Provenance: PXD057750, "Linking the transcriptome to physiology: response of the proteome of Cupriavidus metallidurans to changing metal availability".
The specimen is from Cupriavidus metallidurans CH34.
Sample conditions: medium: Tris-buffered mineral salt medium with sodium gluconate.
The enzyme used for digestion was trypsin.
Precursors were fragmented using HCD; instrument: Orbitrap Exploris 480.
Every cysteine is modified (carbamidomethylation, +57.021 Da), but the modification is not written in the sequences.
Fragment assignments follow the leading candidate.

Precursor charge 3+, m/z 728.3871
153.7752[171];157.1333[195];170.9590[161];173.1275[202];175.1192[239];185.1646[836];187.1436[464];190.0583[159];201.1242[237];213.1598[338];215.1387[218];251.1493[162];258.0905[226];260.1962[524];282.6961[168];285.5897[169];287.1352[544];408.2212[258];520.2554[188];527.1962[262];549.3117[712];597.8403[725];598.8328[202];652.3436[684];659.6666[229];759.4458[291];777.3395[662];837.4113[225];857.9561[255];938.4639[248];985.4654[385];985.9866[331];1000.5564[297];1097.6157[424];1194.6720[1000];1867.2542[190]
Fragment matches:
* 175.1192 = y1 +R
* 759.4458 = y6
* 1000.5564 = y9 +PGS
* 1097.6157 = y10 +P
* 549.3117 = y10^2
* 1194.6720 = y11 +P
* 597.8403 = y11^2
* 985.9866 = y18^2
* 213.1598 = b2 +LV
* 185.1646 = a2
* 251.1493 = int. LH
* 258.0905 = int. PC
* 527.1962 = int. PCGPD
Interpretation: LVPCGPDLHPPPGSMIQVLR (probable)
Modifications: only the fixed ones
Calculated monoisotopic mass: 2182.1391 Da
Precursor error: +0.2 ppm
Protein: Uncharacterized protein (Rmet_2450, Q1LKJ9)
Stretches of unproven order: L1-V2, P3-H9, P12-S14, M15-L19